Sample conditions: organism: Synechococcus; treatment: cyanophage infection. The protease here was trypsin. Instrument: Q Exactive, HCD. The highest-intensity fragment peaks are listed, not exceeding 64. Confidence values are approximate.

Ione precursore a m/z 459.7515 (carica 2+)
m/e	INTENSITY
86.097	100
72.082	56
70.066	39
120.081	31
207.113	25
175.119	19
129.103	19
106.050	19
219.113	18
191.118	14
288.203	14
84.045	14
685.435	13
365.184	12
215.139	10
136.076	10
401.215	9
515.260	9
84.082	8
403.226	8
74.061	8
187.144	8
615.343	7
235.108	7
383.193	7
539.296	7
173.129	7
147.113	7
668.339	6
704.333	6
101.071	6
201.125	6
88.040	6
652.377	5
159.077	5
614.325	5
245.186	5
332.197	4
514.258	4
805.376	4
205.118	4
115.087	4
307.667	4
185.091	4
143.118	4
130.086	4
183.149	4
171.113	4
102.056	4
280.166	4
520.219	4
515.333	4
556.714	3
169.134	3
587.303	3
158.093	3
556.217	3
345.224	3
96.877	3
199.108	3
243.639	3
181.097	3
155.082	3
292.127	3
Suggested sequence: AFLPSPTVS 98%
Mass error: +2.8 ppm
Explained intensity: 52%
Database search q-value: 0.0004
Precursor neutral mass: 917.488 Da
Order not shown by the fragments: A1-F2, P4-T7
Peak assignments: 106.050 (y1), 205.118 (y2), 587.303 (y6), 219.113 (b2), 332.197 (b3), 88.040 (y1-H2O), 191.118 (a2), 171.113 (int. PT-CO), 173.129 (int. TV-CO), 181.097 (int. PT-H2O), 185.091 (int. PS), 199.108 (int. PT), 201.125 (int. TV), 383.193 (int. PSPT), 70.066 (P immonium), 72.082 (V immonium), 74.061 (T immonium), 86.097 (L/I immonium), 120.081 (F immonium)